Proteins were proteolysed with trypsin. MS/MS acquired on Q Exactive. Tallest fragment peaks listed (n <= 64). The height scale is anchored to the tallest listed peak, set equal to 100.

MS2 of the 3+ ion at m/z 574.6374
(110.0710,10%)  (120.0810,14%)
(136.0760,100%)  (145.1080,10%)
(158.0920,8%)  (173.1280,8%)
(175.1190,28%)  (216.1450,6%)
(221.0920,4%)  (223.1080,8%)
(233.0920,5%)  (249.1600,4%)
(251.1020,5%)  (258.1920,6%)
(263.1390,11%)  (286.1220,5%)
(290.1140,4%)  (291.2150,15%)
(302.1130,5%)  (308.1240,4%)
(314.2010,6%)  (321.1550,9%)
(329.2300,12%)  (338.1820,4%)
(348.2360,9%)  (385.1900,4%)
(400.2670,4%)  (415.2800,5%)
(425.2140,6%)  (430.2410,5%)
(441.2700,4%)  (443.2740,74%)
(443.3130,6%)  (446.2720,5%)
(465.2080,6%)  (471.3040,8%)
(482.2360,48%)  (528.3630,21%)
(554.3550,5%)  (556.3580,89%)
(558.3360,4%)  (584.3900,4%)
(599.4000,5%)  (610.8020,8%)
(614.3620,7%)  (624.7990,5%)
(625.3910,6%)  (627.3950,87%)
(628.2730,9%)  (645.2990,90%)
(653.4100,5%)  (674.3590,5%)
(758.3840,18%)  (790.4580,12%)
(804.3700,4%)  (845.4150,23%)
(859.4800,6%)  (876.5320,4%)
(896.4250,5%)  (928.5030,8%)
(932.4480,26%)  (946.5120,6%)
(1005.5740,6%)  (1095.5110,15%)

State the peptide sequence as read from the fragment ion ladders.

Precursor m/z 574.6374, charge 3+, neutral mass 1720.890 Da.

We read the y series from the C-terminus, starting from water plus a proton (19.018):
y1 175.1190: +156.1012 = R
y2 338.1820: +163.0630 = Y
y3 425.2140: +87.0320 = S
y4 482.2360: +57.0220 = G
y5 645.2990: +163.0630 = Y
y6 758.3840: +113.0850 = L/I
y7 845.4150: +87.0310 = S
y8 932.4480: +87.0330 = S
y9 1095.5110: +163.0630 = Y
Difference between MH+ and the last y ion: 626.39 = a gap, left open

b series, N-terminal end first, starting from the mass of a proton (1.007):
b1 216.1450: +215.1377 = A with the terminal +144.10
b2 329.2300: +113.0850 = L/I
b3 443.2740: +114.0440 = N
b4 556.3580: +113.0840 = L/I
b5 627.3950: +71.0370 = A
b6 790.4580: +163.0630 = Y

The peptide that matches is [+144.1021]-ALNLAYSSIYGSYR, with a calculated mass of 1720.891 Da. Caveat: nothing in these steps tells L from I.

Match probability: 0.99
Annotated peaks: immonium Y (136.0760), whole tag (145.1080), y1-NH3 (158.0920), y1 (175.1190), b1 (216.1450), int. YG (221.0920), int. YS-CO (223.1080), int. YS-H2O (233.0920), int. YS (251.1020), int. YGS-H2O (290.1140), int. YGS (308.1240), y2-NH3 (321.1550), b2 (329.2300), y2 (338.1820), a3 (415.2800), y3 (425.2140), b3 (443.2740), y4-NH3 (465.2080), y4 (482.2360), a4 (528.3630), b4 (556.3580), a5 (599.4000), b5 (627.3950), y5-NH3 (628.2730), y5 (645.2990), y6 (758.3840), b6 (790.4580), y7 (845.4150), b7-H2O (859.4800), y8 (932.4480), b8-H2O (946.5120), y9 (1095.5110)